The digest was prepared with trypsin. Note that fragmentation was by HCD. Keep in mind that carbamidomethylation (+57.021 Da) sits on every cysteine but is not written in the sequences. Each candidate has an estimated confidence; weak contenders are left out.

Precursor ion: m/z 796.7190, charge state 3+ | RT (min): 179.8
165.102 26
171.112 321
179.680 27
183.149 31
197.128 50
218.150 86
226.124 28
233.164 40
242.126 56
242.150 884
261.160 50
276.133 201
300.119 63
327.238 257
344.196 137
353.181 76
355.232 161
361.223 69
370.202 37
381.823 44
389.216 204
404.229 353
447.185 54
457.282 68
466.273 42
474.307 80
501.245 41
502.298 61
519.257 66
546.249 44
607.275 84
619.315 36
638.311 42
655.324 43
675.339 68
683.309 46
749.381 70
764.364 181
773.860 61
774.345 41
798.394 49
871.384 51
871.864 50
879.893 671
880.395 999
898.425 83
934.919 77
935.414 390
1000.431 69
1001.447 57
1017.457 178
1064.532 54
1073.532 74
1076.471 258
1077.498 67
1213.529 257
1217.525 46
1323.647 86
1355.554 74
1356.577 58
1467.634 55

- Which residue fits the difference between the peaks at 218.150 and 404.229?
  The difference is 186.079, which corresponds to tryptophan (W), residue mass 186.079.

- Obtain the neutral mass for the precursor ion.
  First m/z − 1.00728, then × 3: 2387.135 Da.

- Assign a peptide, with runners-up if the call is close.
  1. LGALFQPDSFVHGNSGAGNN[Deamidated]WAK 0.85
2. LGALFQPDSFVHGN[Deamidated]SGAGNNWAK 0.10

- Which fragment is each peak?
  * 880.40 = y17²⁺+i
* 242.15 = b3
* 879.89 = y17²⁺
* 935.41 = y18-NH3²⁺
* 404.23 = y3
* 171.11 = b2
* 1076.47 = y11
* 327.24 = a4
* 1213.53 = y12
* 389.22 = internal LFQ
* 276.13 = internal FQ
* 1017.46 = y19²⁺
* 355.23 = b4
* 218.15 = y2
* 607.28 = y12²⁺
* 474.31 = a5
* 934.92 = y18-H2O²⁺
* 1077.50 = b21-NH3²⁺
* 519.26 = y4
* 300.12 = internal PDS
* 502.30 = b5
* 773.86 = y15²⁺
* 1001.45 = y10-H2O
* 447.19 = internal PDSF
* 871.38 = y17-NH3²⁺
* 261.16 = internal LF
* 683.31 = internal PDSFVH
* 501.25 = y4-H2O
* 233.16 = internal LF-CO

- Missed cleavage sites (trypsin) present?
  Count: 0.

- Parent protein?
  Tubulin beta-1 chain (TUBB1, Q9H4B7), residues 81 to 103.

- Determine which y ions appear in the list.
  y2, y3, y4, y11, y12, y15, y17 and y19.